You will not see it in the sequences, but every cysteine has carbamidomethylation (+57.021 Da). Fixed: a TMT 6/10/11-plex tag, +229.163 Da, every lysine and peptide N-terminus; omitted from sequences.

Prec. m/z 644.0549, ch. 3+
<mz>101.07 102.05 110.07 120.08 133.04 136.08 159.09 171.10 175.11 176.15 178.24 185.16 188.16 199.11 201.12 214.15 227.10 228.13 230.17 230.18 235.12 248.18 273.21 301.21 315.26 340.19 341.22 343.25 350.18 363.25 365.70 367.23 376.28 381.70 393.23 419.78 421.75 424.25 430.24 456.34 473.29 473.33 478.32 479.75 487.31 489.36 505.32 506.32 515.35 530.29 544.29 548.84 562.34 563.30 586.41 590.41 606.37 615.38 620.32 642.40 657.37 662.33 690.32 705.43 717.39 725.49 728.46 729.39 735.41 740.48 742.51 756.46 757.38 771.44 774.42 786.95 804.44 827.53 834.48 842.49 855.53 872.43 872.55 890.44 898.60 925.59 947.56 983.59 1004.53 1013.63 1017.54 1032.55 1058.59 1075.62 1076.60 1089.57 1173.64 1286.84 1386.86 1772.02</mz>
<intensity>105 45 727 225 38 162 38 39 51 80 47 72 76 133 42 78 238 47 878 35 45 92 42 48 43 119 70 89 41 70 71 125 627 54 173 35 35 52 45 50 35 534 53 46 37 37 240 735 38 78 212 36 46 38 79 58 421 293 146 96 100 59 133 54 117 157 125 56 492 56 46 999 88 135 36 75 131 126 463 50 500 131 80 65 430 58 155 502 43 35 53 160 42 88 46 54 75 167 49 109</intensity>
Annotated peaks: 376.28 -> y1, 505.32 -> y2, 606.37 -> y3, 735.41 -> y4, 834.48 -> y5, 947.56 -> y6, 1075.62 -> y7, 393.23 -> b1, 506.32 -> b2, 756.46 -> b4, 855.53 -> b5, 983.59 -> b6, 548.84 -> b7(2+), 487.31 -> y2-H2O, 717.39 -> y4-H2O, 1058.59 -> y7-NH3, 478.32 -> a2, 615.38 -> a3, 728.46 -> a4, 827.53 -> a5, 228.13 -> int. VQ, 341.22 -> int. LVQ, 110.07 -> imm. H, 136.08 -> imm. Y, 230.17 -> tag ion
Best match: YIHLVQIVETEK (confidence 99%)
Precursor mass error: +4.5 ppm
Matched intensity: 55%
Residues whose order the peaks leave open: H3-L4

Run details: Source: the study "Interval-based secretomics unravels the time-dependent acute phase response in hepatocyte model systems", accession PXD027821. The sample was taken from Homo sapiens. The digest was prepared with trypsin. Spectra from Q Exactive.